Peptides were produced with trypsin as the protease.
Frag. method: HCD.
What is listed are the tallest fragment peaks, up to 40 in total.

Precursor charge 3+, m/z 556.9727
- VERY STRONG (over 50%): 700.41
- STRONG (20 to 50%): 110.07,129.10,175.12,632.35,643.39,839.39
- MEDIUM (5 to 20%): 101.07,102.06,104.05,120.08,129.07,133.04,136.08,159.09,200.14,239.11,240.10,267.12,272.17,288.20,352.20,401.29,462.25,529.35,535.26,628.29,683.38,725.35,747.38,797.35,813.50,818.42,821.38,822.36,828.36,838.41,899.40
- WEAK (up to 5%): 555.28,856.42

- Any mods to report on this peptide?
  Modifications to report: none.

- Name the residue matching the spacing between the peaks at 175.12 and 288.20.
  The peaks are 113.08 apart, matching leucine or isoleucine (L/I) with residue mass 113.08.

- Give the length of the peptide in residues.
  The peptide has 14 residues.

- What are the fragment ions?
  a1 at 101.07 | Imm-E at 102.06 | y1 at 175.12 | b2-H2O at 239.11 | b2-NH3 at 240.10 | y2 at 288.20 | b3-H2O at 352.20 | y3 at 401.29 | y4 at 529.35 | y5 at 643.39 | y6-NH3 at 683.38 | y6 at 700.41 | b6-NH3 at 725.35 | y7 at 813.50 | b7-H2O at 838.41 | b7-NH3 at 839.39 | b7 at 856.42

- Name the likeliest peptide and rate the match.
  - QQIKEDNIGNQLLR [secure]

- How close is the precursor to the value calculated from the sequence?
  By calculation the m/z is 556.9724, which means an error of +0.5 ppm.

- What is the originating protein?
  NF-kappa-B-repressing factor (NKRF, O15226), residues 547 to 560.

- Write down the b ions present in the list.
  b7.

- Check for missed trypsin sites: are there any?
  Cleavage did not occur after K4; the total is 1.